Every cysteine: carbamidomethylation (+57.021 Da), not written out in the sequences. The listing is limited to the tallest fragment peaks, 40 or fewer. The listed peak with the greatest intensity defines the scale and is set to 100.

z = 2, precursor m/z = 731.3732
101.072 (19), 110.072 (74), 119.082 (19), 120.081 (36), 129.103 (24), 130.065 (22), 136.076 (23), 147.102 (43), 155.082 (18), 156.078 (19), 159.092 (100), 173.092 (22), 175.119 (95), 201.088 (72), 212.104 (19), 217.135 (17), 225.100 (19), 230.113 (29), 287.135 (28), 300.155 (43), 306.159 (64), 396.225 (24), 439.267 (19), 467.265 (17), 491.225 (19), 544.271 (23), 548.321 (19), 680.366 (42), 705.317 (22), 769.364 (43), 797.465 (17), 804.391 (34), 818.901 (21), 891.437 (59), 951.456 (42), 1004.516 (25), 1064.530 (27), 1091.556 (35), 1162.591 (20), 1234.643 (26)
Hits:
  AEVASLSAQLADMR: 99%
Modifications: none
Elemental formula: C60H104N18O22S
Mass error: +1.7 ppm
Intensity explained: 36%
Bond coverage: 7 of 13
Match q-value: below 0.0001
Assignments: 101.072 -> Imm-Q; 173.092 -> a2; 175.119 -> y1; 201.088 -> b2; 287.135 -> int. SAQ; 300.155 -> b3; 306.159 -> y2; 891.437 -> y8; 1004.516 -> y9; 1091.556 -> y10; 1162.591 -> y11

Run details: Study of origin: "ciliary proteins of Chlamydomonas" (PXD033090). The sample is from Chlamydomonas reinhardtii. Conditions of this sample: strain: 21gr (CC-1690, mt+); genotype: wild type; material: cilia. Protein cleavage by trypsin. Instrument and fragmentation method: Q Exactive HF, HCD.